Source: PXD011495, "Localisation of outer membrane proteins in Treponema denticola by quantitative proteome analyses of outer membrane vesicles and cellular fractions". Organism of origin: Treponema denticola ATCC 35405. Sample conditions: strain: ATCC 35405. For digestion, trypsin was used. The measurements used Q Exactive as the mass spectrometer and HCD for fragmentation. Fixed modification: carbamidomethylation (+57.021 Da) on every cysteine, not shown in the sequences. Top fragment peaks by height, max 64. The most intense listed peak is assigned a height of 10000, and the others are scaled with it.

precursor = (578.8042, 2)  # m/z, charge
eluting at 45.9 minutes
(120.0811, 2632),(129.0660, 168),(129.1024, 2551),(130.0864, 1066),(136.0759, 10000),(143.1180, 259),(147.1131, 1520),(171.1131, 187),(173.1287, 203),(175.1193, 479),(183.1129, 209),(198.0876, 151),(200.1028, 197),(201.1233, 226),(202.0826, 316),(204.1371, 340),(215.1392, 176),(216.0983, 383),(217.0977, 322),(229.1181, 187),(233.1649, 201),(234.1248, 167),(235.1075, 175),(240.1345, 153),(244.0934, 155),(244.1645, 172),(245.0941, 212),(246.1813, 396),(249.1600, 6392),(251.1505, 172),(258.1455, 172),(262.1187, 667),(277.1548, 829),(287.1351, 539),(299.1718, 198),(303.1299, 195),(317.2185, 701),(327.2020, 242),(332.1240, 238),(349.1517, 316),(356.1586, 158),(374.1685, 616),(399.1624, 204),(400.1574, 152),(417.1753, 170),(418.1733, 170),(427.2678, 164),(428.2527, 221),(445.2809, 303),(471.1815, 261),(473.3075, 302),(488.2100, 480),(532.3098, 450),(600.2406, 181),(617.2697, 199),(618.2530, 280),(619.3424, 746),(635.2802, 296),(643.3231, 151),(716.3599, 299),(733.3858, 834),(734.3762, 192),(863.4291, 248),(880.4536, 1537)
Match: YIFNSSQAVK (confidence 99%)
Calculated monoisotopic mass: 1155.5924 Da; Precursor mass error: +1.2 ppm; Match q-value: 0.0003; Protein match: Extracellular solute-binding lipoprotein, putative (TDE_1283, Q73N72); Residues: 235-244; Species: Treponema denticola; Precursor neutral mass: 1155.594 Da; Stretches of unproven order: Y1-I2
Peak labels: {"120.0811": "imm. F", "129.1024": "y1-H2O+", "130.0864": "y1-NH3+", "136.0759": "imm. Y", "143.1180": "internal AV-CO", "147.1131": "y1+", "171.1131": "internal AV", "198.0876": "internal SQ-H2O", "200.1028": "internal QA", "202.0826": "internal NS", "216.0983": "internal SQ", "234.1248": "internal FN-CO", "246.1813": "y2+", "249.1600": "a2+", "258.1455": "y5-NH3++", "262.1187": "internal FN", "277.1548": "b2+", "287.1351": "internal SQA", "299.1718": "internal QAV", "303.1299": "internal SSQ", "317.2185": "y3+", "349.1517": "internal FNS", "374.1685": "internal SSQA", "417.1753": "internal NSSQ", "427.2678": "y4-H2O+", "428.2527": "y4-NH3+", "445.2809": "y4+", "532.3098": "y5+", "619.3424": "y6+", "716.3599": "y7-NH3+", "733.3858": "y7+", "863.4291": "y8-NH3+", "880.4536": "y8+"}